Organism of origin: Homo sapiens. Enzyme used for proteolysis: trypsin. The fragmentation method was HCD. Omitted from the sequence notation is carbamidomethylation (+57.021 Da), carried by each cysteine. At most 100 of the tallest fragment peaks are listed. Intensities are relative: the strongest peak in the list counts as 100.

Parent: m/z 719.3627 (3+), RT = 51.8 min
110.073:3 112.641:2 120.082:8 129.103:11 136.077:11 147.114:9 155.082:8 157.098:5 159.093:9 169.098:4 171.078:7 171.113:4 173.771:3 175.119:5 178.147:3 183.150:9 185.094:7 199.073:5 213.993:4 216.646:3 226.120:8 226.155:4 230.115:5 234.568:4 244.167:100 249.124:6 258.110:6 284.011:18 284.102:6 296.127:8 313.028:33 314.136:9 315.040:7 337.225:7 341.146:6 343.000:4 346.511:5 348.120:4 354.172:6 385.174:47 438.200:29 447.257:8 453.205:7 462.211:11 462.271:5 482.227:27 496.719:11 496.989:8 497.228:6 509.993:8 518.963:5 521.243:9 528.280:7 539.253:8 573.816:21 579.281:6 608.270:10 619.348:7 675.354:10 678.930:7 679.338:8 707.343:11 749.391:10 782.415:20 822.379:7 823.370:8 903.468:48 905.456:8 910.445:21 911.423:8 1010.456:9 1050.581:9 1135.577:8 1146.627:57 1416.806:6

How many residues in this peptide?
20 residues long.

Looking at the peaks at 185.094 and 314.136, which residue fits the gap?
Measured gap 129.042 versus residue mass 129.043: a match to glutamate (E).

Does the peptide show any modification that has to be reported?
No reportable modification.

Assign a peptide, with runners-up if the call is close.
{"PSEAPPQDTSPGPIYFLDPK": 0.99}

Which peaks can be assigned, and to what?
120.082 = immonium F | 129.103 = y_1-H2O | 136.077 = immonium Y | 147.114 = y_1 | 155.082 = int. PG | 157.098 = a_2 | 169.098 = int. AP | 185.094 = b_2 | 226.120 = int. PQ | 226.155 = y_2-H2O | 244.167 = y_2 | 296.127 = b_3-H2O | 314.136 = b_3 | 341.146 = int. PQD | 385.174 = b_4 | 438.200 = int. PPQD | 482.227 = b_5 | 539.253 = int. YFLD | 573.816 = y_10(2+) | 579.281 = b_6 | 619.348 = y_5 | 675.354 = int. PGPIYF | 707.343 = b_7 | 749.391 = int. PIYFLD | 782.415 = y_6 | 1010.456 = b_10 | 1146.627 = y_10